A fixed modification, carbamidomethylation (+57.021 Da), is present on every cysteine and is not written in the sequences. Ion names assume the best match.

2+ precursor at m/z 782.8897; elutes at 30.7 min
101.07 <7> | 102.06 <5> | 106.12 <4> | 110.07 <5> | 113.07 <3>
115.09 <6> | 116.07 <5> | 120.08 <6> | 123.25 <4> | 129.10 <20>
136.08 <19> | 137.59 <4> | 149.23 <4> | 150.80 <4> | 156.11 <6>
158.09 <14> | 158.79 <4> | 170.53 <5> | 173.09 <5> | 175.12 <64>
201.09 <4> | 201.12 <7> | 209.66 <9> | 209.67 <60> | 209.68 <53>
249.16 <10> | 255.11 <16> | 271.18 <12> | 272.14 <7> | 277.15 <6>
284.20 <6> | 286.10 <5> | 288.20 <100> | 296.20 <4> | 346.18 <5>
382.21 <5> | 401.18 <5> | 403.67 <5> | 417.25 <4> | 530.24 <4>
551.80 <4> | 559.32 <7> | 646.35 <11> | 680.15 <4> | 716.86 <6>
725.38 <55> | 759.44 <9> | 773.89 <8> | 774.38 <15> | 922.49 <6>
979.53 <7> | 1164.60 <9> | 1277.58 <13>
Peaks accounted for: imm Q at 101.07 | imm E at 102.06 | imm Y at 136.08 | y1-NH3 at 158.09 | int AE-CO at 173.09 | y1 at 175.12 | int AE at 201.09 | int IS at 201.12 | int YI-CO at 249.16 | b2-NH3 at 255.11 | y2-NH3 at 271.18 | b2 at 272.14 | int YI at 277.15 | y2 at 288.20 | b3 at 401.18 | b7++ at 403.67 | y3 at 417.25 | b10-H2O++ at 530.24 | y5 at 559.32 | y6 at 646.35 | y13-NH3++ at 716.86 | y13++ at 725.38 | y7 at 759.44 | precursor-H2O++ at 773.89 | precursor-NH3++ at 774.38 | y9 at 979.53 | y11 at 1164.60 | b12 at 1277.58
Suggested sequence: DREGQGYISAAELR
Estimated probability: 0.99
Formula: C65H105N21O24 | Calculated mass: 1563.7641 Da | Precursor mass error: +0.5 ppm | Explained intensity: 64% | Cleavages seen: 10 of 13 | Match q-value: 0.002 | Measured neutral mass: 1563.765 Da | Cleavage: one end was not made by the enzyme | Order not fixed by the main ion series: G4-Q5, G6-Y7

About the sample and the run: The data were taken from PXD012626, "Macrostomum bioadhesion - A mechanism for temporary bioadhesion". Derived from Macrostomum lignano. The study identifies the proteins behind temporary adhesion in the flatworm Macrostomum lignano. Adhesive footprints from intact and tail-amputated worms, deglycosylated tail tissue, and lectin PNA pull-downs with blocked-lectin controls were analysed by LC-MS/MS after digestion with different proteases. Sample details: strain: DV1. Digestion of the proteins employed trypsin. Acquisition: HCD on Q Exactive.